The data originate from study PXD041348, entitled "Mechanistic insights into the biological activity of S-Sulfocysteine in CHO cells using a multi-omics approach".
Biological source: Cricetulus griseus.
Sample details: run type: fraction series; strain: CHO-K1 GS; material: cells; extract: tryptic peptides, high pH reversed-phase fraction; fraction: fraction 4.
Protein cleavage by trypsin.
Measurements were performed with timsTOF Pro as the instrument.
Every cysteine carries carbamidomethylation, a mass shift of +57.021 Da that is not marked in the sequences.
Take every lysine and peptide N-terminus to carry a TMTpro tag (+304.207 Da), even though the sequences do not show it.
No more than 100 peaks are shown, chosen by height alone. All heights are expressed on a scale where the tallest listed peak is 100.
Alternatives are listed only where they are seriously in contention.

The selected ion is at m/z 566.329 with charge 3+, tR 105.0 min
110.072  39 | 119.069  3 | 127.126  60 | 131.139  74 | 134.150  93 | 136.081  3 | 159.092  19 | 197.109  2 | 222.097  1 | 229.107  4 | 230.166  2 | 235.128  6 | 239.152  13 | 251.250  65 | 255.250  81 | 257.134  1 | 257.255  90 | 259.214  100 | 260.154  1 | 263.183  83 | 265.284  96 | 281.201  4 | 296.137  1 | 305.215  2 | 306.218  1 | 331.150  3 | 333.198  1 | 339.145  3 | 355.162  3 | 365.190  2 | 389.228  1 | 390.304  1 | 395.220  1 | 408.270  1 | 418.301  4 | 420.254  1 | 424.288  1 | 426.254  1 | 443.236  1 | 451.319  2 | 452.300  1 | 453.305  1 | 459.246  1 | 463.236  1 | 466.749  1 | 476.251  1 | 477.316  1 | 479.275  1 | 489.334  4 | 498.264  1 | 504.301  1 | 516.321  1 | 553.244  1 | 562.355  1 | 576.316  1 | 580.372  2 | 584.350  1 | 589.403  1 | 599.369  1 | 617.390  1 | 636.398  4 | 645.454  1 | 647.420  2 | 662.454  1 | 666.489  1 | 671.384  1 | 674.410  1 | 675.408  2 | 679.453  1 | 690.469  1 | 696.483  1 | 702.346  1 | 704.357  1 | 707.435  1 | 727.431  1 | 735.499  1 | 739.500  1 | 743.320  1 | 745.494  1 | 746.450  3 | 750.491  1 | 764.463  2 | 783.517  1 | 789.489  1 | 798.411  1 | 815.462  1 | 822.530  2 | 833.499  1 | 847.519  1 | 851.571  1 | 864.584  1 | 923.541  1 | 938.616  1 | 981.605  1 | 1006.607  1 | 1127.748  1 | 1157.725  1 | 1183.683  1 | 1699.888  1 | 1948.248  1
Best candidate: LAWASHFEK
Confidence: probable, 90%
Monoisotopic mass: 1695.9594 Da
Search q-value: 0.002
Order not shown by the fragments: S5-H6, F7-E8
Fragment ions: immonium H 110.072, reporter ion 127.126, reporter ion 131.139, reporter ion 134.150, immonium W 159.092, tag ion 305.215, tag ion isotope 306.218, a1 390.304, b1 418.301, y1 451.319, b2 489.334, y2-H2O 562.355, a3 647.420, b3 675.408, y3 727.431, b4 746.450, b5-H2O 815.462